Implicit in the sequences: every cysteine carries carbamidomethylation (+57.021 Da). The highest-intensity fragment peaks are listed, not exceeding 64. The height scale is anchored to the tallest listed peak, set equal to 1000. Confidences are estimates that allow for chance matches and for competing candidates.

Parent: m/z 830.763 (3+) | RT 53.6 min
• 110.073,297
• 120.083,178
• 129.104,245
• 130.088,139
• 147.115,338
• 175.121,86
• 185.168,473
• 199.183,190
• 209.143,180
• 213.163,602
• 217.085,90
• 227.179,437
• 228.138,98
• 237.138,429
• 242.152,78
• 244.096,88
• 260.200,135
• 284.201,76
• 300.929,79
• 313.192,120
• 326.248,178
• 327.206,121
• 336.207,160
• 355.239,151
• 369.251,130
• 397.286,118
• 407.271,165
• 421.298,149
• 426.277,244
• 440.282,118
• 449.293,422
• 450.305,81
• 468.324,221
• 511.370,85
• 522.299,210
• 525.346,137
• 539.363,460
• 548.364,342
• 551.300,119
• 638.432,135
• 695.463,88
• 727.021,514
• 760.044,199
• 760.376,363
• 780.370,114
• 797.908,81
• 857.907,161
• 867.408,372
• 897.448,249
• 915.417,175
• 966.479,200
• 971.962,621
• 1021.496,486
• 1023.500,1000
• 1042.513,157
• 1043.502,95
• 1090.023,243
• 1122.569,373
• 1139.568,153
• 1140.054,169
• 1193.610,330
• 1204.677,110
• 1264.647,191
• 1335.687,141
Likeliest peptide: VIVHVIDMAGTEGRDPYDDFLK
Confidence: 99%
Alternative assignments: nothing close
Monoisotopic mass: 2489.2261 Da | Intensity explained: 49%
Assigned peaks: imm(H) at 110.073 | imm(F) at 120.083 | y(1)-18 at 129.104 | y(1)-17 at 130.088 | y(1) at 147.115 | a(2) at 185.168 | b(2) at 213.163 | y(2) at 260.200 | VHV internal at 336.207 | y(3) at 407.271 | a(4) at 421.298 | b(4) at 449.293 | y(4) at 522.299 | b(5) at 548.364 | y(19)^3+ at 727.021 | y(20)^3+ at 760.044 | y(20)^3+ isotope at 760.376 | y(15)^2+ at 857.907 | y(7) at 897.448 | y(16)^2+ at 915.417 | y(17)^2+ at 971.962 | y(18)^2+ at 1021.496 | b(19)^2+ at 1042.513 | y(19)^2+ at 1090.023 | y(20)^2+ at 1139.568
Likely interfering peptide: LLVAAAVGVSNDTFQR/2 at m/z 830.97, with y(1) at 175.121 | b(2) at 227.179 | b(3) at 326.248 | b(4) at 397.286 | b(5) at 468.324 | b(6) at 539.363 | y(4) at 551.300 | b(7) at 638.432 | y(6) at 780.370 | y(7) at 867.408 | y(8) at 966.479 | y(9) at 1023.500 | y(10) at 1122.569 | y(11) at 1193.610 | y(12) at 1264.647 | y(13) at 1335.687

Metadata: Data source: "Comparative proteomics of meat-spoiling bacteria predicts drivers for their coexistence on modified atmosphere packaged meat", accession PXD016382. Sample conditions: material: bacterial cells; medium: meat simulation medium; time: exponential growth phase. Cleaved with trypsin. The instrument in this experiment was Q Exactive HF-X; ions were fragmented by HCD.